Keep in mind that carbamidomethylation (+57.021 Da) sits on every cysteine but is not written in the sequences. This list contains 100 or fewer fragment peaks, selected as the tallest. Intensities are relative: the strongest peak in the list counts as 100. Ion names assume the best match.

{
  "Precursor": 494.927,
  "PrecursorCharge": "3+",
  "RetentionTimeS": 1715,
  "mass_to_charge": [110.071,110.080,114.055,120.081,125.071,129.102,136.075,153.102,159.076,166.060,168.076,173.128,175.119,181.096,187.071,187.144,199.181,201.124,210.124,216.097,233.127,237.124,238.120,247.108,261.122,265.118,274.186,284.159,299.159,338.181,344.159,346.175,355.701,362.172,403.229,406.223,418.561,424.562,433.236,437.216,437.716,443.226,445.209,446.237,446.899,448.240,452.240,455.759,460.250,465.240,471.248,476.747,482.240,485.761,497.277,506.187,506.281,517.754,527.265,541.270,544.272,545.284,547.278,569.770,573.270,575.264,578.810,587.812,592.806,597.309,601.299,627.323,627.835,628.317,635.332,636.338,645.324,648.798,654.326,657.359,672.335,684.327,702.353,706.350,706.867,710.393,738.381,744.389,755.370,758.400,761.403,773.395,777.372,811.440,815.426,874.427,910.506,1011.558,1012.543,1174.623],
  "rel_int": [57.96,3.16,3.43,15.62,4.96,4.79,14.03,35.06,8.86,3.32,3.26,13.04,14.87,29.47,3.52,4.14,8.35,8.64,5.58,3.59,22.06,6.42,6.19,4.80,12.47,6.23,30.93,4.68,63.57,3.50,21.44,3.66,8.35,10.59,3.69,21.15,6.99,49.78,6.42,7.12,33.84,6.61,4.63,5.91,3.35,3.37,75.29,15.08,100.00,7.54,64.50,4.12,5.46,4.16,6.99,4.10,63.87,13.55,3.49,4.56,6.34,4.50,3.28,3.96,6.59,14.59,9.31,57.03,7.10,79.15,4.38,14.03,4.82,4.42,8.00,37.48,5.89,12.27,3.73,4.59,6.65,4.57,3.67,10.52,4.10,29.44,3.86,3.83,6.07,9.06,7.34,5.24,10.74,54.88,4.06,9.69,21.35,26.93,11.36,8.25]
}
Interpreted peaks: 175.119 [y_1 +R], 274.186 [y_2 +V], 403.229 [y_3 +E], 460.250 [y_4 +G], 597.309 [y_5 +H], 299.159 [y_5^2], 710.393 [y_6 +L], 355.701 [y_6^2], 811.440 [y_7 +T], 406.223 [y_7^2], 910.506 [y_8 +V], 455.759 [y_8^2], 1011.558 [y_9 +T], 506.281 [y_9^2], 1174.623 [y_10 +Y], 587.812 [y_10^2], 636.338 [y_11^2 +P], 424.562 [y_11^3], 452.240 [y_12^3 +T[-18.0106]], 471.248 [y_13^3 +G], 573.270 [b_6], 672.335 [b_7 +V], 443.226 [y_4-17], 497.277 [y_9-18^2], 578.810 [y_10-18^2], 627.835 [y_11-17^2], 654.326 [b_7-18], 755.370 [b_8-18], 153.102 [internal T[-18.0106]P-28], 159.076 [internal GE-28], 173.128 [internal TV-28], 181.096 [internal T[-18.0106]P], 187.071 [internal GE], 201.124 [internal TV], 233.127 [internal PY-28], 237.124 [internal YT-28], 238.120 [internal GT[-18.0106]P], 247.108 [internal YT-18], 261.122 [internal PY], 265.118 [internal YT], 344.159 [internal T[-18.0106]PY], 362.172 [internal PYT], 437.216 [internal LHGE], 445.209 [internal T[-18.0106]PYT], 110.071 [immonium H], 136.075 [immonium Y]
Best hit: AGT[-18.0106]PYTVTLHGEVR
Reliability: 0.85
Competing matches: nothing close
Mods: dehydration on T3
Chemical formula: C66H103N19O20
Share of listed intensity explained: 76%
Bond coverage: 13 of 13
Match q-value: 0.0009
Source protein: Tenascin (TNC, P24821)
Protein positions: 1318-1331
Organism: Homo sapiens
Observed mass: 1481.759 Da

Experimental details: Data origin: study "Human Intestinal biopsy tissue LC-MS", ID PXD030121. The sample is from Homo sapiens. Experimental condition: material: colon biopsy tissue; clinical group: severe ulcerative colitis; treatment: none (no infliximab history). Proteins were subjected to digestion with trypsin. Spectra were recorded on Orbitrap Exploris 480 using HCD fragmentation.